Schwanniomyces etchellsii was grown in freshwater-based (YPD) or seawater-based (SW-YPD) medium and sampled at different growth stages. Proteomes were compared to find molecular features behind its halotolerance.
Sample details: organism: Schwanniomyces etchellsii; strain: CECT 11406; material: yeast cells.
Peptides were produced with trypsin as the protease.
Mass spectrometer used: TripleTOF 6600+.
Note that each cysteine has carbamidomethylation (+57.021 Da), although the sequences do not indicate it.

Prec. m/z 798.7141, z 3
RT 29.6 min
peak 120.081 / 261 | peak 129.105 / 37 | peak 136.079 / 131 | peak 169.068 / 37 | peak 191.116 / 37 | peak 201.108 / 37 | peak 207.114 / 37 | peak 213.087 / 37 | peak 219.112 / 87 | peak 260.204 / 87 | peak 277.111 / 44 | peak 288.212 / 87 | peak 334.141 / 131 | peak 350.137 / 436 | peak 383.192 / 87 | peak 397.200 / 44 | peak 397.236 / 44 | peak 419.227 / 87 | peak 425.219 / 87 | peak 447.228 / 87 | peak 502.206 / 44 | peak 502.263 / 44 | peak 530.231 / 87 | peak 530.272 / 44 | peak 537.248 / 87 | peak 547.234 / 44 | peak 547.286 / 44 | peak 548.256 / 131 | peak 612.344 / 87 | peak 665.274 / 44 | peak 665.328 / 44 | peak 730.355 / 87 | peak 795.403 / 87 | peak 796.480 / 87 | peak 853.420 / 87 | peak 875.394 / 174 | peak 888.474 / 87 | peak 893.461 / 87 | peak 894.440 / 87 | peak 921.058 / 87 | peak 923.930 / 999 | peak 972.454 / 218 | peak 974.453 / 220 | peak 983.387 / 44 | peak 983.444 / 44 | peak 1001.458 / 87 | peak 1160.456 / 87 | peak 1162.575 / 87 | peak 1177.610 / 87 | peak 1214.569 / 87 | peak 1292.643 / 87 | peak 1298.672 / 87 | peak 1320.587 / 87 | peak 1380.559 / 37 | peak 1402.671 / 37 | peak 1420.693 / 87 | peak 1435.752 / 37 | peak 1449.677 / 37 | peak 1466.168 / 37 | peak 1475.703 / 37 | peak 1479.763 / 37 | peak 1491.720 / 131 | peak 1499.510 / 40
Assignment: FADLTPEEAQDYMSALQTVHK
Probability correct: 99%
Mods: none
Molecular formula: C105H160N26O36S
Intensity explained: 43%
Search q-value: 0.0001
Peaks accounted for: 120.08 (imm(F)); 191.12 (a2); 219.11 (b2); 334.14 (b3); 419.23 (a4); 447.23 (b4); 612.34 (y5); 796.48 (y7); 875.39 (y15++); 923.93 (y16++); 974.45 (b9); 1177.61 (y10); 1292.64 (y11); 1402.67 (y12-H2O); 1420.69 (y12); 1491.72 (y13)